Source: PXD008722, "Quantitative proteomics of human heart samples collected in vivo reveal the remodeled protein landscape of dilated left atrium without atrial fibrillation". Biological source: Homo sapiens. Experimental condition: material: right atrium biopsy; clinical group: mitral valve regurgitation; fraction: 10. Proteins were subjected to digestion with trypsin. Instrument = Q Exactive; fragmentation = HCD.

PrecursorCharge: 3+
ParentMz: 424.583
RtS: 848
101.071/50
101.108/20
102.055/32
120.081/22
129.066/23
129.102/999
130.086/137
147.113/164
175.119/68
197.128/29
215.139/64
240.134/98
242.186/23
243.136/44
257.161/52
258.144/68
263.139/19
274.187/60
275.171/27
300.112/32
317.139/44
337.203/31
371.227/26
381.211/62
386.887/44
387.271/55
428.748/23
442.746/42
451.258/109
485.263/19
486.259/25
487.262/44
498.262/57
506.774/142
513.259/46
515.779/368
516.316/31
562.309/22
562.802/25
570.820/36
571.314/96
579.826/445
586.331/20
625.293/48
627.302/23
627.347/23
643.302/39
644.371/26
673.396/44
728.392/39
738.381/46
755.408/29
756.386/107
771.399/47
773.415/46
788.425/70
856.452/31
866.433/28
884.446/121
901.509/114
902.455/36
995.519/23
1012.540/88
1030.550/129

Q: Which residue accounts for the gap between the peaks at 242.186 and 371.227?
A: Delta = 129.041; match: glutamate (E) (residue mass 129.043).

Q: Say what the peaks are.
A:
m/z 101.071: imm. Q
m/z 101.108: imm. K
m/z 102.055: imm. E
m/z 129.102: y(1)-H2O
m/z 130.086: y(1)-NH3
m/z 147.113: y(1)
m/z 215.139: int EI-CO
m/z 242.186: b(2)
m/z 243.136: int EI
m/z 257.161: y(2)-H2O
m/z 258.144: y(2)-NH3
m/z 275.171: y(2)
m/z 337.203: y(5)++
m/z 371.227: b(3)
m/z 386.887: y(9)+++
m/z 442.746: b(7)++
m/z 451.258: y(7)++
m/z 506.774: y(8)-H2O++
m/z 515.779: y(8)++
m/z 570.820: y(9)-H2O++
m/z 571.314: y(9)-NH3++
m/z 579.826: y(9)++
m/z 673.396: y(5)
m/z 771.399: y(6)-NH3
m/z 788.425: y(6)
m/z 901.509: y(7)
m/z 1012.540: y(8)-H2O
m/z 1030.550: y(8)

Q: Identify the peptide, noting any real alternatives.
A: IKEIDRELQK, probability 99%